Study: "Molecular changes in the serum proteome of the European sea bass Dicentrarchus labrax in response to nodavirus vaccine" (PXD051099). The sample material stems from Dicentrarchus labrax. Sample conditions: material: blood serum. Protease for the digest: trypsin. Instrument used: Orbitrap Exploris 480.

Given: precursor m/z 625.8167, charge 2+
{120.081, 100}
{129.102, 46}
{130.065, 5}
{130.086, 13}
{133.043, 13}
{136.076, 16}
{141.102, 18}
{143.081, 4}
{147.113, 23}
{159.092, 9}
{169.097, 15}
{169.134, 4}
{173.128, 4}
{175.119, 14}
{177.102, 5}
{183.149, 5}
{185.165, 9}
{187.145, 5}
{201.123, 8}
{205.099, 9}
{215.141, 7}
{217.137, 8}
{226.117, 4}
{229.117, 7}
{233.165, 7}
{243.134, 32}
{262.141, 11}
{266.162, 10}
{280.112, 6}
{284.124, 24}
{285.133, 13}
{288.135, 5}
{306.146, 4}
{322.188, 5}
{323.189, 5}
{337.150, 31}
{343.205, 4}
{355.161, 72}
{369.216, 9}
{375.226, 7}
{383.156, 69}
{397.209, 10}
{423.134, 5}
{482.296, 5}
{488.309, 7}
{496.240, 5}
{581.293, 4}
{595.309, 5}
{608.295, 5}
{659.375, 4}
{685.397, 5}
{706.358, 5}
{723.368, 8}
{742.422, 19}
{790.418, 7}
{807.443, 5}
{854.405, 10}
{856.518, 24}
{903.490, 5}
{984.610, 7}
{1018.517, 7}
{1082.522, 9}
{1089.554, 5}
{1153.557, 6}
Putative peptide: PADLMQSLM(ox)TK
Chance of being right: 0.90
Mods: oxidation on M9; Formula: C52H91N13O18S2; Precursor mass error: +11.3 ppm; Explained intensity: 26%; Cleavages seen: 7 of 10; Specificity: one end was not made by the enzyme
Matched peaks: 129.102 -> y1-18, 130.086 -> y1-17, 141.102 -> a2, 147.113 -> y1, 169.097 -> b2, 284.124 -> b3, 369.216 -> a4, 397.209 -> b4, 595.309 -> y5, 659.375 -> y6-64, 723.368 -> y6, 790.418 -> y7-64, 854.405 -> y7, 1018.517 -> y9-64, 1082.522 -> y9, 1089.554 -> y10-64, 1153.557 -> y10